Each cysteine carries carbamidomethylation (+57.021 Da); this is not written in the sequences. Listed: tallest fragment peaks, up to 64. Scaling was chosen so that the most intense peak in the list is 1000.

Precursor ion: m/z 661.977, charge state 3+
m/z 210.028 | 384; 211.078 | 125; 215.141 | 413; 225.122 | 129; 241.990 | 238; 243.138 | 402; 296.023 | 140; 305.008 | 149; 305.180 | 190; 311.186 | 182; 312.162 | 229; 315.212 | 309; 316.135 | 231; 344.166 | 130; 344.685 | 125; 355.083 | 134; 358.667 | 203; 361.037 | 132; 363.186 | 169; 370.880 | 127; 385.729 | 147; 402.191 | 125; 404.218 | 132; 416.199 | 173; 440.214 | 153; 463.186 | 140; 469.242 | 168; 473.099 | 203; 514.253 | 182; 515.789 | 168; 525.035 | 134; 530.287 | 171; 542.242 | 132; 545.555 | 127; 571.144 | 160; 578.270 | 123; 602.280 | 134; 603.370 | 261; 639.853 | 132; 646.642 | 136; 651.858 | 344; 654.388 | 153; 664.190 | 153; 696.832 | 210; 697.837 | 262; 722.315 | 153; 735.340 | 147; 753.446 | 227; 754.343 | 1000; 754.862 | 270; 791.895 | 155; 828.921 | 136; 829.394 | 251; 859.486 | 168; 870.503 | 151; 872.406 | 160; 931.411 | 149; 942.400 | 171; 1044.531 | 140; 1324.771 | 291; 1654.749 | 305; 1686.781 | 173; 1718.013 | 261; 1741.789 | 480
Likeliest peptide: ELSFDDDCIRIWEASK (0.90)
Mods: only the fixed ones; Monoisotopic mass: 1982.9044 Da; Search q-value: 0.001; Residues the ladder does not order: E1-L2, D6-E13, A14-K16
Peaks accounted for:
m/z 210.028 | 384 unassigned; 211.078 | 125 unassigned; 215.141 | 413 a2; 225.122 | 129 b2-18; 241.990 | 238 unassigned; 243.138 | 402 b2; 296.023 | 140 unassigned; 305.008 | 149 unassigned; 305.180 | 190 y3; 311.186 | 182 unassigned; 312.162 | 229 unassigned; 315.212 | 309 unassigned; 316.135 | 231 unassigned; 344.166 | 130 unassigned; 344.685 | 125 unassigned; 355.083 | 134 unassigned; 358.667 | 203 unassigned; 361.037 | 132 unassigned; 363.186 | 169 unassigned; 370.880 | 127 unassigned; 385.729 | 147 unassigned; 402.191 | 125 unassigned; 404.218 | 132 unassigned; 416.199 | 173 unassigned; 440.214 | 153 unassigned; 463.186 | 140 unassigned; 469.242 | 168 unassigned; 473.099 | 203 unassigned; 514.253 | 182 unassigned; 515.789 | 168 unassigned; 525.035 | 134 unassigned; 530.287 | 171 unassigned; 542.242 | 132 unassigned; 545.555 | 127 unassigned; 571.144 | 160 unassigned; 578.270 | 123 unassigned; 602.280 | 134 unassigned; 603.370 | 261 unassigned; 639.853 | 132 unassigned; 646.642 | 136 unassigned; 651.858 | 344 unassigned; 654.388 | 153 unassigned; 664.190 | 153 unassigned; 696.832 | 210 y11^2+; 697.837 | 262 unassigned; 722.315 | 153 unassigned; 735.340 | 147 unassigned; 753.446 | 227 unassigned; 754.343 | 1000 y12^2+; 754.862 | 270 unassigned; 791.895 | 155 unassigned; 828.921 | 136 unassigned; 829.394 | 251 unassigned; 859.486 | 168 unassigned; 870.503 | 151 unassigned; 872.406 | 160 unassigned; 931.411 | 149 unassigned; 942.400 | 171 unassigned; 1044.531 | 140 unassigned; 1324.771 | 291 unassigned; 1654.749 | 305 y13; 1686.781 | 173 unassigned; 1718.013 | 261 unassigned; 1741.789 | 480 y14

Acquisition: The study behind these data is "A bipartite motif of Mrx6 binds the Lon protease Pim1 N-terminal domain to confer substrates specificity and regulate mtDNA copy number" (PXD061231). Origin (species): Saccharomyces cerevisiae. Conditions of this sample: material: mitochondria. Digestion: trypsin. Measured on impact II. Charge deconvolution was applied to those fragments whose charge was readable.